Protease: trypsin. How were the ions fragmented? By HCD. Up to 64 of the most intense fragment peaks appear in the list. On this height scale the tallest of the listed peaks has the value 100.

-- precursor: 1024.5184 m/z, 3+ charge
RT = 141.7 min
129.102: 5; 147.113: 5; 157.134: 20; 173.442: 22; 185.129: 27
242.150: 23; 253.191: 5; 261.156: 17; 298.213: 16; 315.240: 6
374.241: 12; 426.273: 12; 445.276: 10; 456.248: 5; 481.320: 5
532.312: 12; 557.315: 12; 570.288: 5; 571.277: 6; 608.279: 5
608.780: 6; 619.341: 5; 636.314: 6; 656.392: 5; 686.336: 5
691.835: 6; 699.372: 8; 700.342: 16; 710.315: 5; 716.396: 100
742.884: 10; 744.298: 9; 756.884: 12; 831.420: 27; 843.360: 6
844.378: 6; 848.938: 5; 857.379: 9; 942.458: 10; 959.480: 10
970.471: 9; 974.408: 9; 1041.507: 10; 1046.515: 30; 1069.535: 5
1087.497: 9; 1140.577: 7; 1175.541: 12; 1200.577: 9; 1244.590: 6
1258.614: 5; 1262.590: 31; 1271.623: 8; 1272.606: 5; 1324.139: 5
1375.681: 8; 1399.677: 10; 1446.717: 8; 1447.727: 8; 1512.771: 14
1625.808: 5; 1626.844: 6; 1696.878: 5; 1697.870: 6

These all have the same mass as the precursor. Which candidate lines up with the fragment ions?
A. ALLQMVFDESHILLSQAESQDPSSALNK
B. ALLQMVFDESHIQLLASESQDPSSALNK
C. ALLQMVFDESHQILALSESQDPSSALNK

C, that is, ALLQMVFDESHQILALSESQDPSSALNK. Tally of matched b and y ions: 19 for A, 23 for B and 28 for C.

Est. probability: 99%
Peak annotations:
- 129.10: y(1)-H2O
- 147.11: y(1)
- 157.13: a(2)
- 185.13: b(2)
- 242.15: LQ internal
- 261.16: y(2)
- 298.21: b(3)
- 374.24: y(3)
- 426.27: b(4)
- 445.28: y(4)
- 456.25: PSSAL internal
- 532.31: y(5)
- 557.32: b(5)
- 570.29: PSSALN internal
- 619.34: y(6)
- 636.31: b(11)++
- 656.39: b(6)
- 691.84: b(12)-NH3++
- 699.37: y(7)-NH3
- 700.34: b(12)++
- 716.40: y(7)
- 756.88: b(13)++
- 831.42: y(8)
- 848.94: b(15)++
- 942.46: y(9)-NH3
- 959.48: y(9)
- 1046.52: y(10)
- 1175.54: y(11)
- 1244.59: y(12)-H2O
- 1262.59: y(12)
- 1271.62: b(11)
- 1375.68: y(13)
- 1399.68: b(12)
- 1446.72: y(14)
- 1447.73: y(14) M+1
- 1512.77: b(13)
- 1625.81: b(14)
- 1696.88: b(15)
- 1697.87: b(15) M+1